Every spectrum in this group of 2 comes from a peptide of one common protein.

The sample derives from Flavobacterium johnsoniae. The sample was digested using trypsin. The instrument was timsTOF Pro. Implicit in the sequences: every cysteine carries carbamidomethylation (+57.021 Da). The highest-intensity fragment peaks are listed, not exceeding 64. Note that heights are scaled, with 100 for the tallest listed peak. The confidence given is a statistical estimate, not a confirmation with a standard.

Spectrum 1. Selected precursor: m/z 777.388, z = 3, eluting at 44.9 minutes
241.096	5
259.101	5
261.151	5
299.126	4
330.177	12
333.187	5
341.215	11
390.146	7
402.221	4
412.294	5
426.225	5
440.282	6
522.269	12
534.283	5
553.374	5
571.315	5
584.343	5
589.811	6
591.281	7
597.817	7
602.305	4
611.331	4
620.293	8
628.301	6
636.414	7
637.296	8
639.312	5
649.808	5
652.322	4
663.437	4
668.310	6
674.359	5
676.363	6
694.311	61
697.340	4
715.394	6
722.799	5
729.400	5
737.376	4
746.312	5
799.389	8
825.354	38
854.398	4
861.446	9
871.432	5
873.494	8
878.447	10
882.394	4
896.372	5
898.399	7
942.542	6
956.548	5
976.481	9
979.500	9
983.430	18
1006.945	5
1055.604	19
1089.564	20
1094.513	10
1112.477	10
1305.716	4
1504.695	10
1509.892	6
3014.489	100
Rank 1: VAGLVITGSSGLYESAMGDSYPR
Probability: 99%
Labelled peaks: {"341.215": "b4", "412.294": "a5", "440.282": "b5", "522.269": "y4", "553.374": "b6", "636.414": "b7-18", "637.296": "y5", "694.311": "y6", "825.354": "y7", "942.542": "b11", "983.430": "y9", "1055.604": "b12", "1112.477": "y10"}

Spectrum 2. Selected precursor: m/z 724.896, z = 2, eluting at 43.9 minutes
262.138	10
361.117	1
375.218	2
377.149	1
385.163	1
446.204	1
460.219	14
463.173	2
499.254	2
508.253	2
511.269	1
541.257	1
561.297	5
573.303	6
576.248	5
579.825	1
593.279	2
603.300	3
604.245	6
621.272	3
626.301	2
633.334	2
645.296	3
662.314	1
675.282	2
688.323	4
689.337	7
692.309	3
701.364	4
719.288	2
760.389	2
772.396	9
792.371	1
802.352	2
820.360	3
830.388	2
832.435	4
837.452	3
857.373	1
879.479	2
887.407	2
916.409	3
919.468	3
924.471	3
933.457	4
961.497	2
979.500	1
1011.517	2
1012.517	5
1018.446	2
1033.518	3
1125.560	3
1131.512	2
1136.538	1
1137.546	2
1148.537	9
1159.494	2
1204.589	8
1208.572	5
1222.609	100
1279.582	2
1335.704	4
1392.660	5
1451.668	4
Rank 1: LLPNSSLYWIDK
Probability: 99%
Labelled peaks: {"262.138": "y2", "375.218": "y3", "499.254": "internal PNSSL", "561.297": "y4", "603.300": "y10-17(2+)", "662.314": "internal PNSSLY", "837.452": "y6", "924.471": "y7", "1011.517": "y8", "1125.560": "y9", "1204.589": "y10-18", "1222.609": "y10", "1335.704": "y11"}

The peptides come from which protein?
Pimeloyl-ACP methyl ester carboxylesterase (SAMN05444388_10199, A0A1M5FTS3).

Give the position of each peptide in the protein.
VAGLVITGSSGLYESAMGDSYPR (108-130), LLPNSSLYWIDK (217-228).

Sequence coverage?
Of the 254 residues in the protein, the peptides cover 35, or 14%.